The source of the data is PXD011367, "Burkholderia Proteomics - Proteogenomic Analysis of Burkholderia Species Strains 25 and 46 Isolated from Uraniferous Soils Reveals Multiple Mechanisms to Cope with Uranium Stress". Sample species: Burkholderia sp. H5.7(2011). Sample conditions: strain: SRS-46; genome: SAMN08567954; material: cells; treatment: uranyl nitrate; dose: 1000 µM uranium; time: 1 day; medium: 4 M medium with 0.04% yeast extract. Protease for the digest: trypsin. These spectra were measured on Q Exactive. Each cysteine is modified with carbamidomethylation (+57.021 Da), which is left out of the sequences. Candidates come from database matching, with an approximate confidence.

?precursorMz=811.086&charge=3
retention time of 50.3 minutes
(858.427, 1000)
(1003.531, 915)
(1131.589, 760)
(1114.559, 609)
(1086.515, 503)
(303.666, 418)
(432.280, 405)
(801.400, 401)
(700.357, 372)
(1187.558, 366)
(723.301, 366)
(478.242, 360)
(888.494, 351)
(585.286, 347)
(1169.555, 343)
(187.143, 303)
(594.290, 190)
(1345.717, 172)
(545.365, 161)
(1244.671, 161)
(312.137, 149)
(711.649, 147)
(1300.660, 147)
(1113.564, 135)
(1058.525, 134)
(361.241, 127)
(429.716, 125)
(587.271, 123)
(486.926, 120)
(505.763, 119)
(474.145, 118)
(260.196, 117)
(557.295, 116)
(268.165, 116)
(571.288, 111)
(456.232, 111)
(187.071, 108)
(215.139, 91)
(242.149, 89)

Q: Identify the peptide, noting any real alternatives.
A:
1) VSRDEITGPMTLQDDDILATIK: 0.99

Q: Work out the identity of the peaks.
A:
ion	m/z
internal IT-CO	187.143
internal IT	215.139
internal LQ	242.149
y2	260.196
y3	361.241
b8++	429.716
y4	432.280
internal QDDD	474.145
b9++	478.242
y5	545.365
y10-H2O++	557.295
internal PMTLQ	571.288
b11-H2O++	585.286
b5	587.271
b11++	594.290
b6	700.357
b7	801.400
b8	858.427
y8	888.494
y9	1003.531
a10	1058.525
b10	1086.515
y10-H2O	1113.564
y10-NH3	1114.559
y10	1131.589
b11-H2O	1169.555
b11	1187.558
y11	1244.671
b12	1300.660
y12	1345.717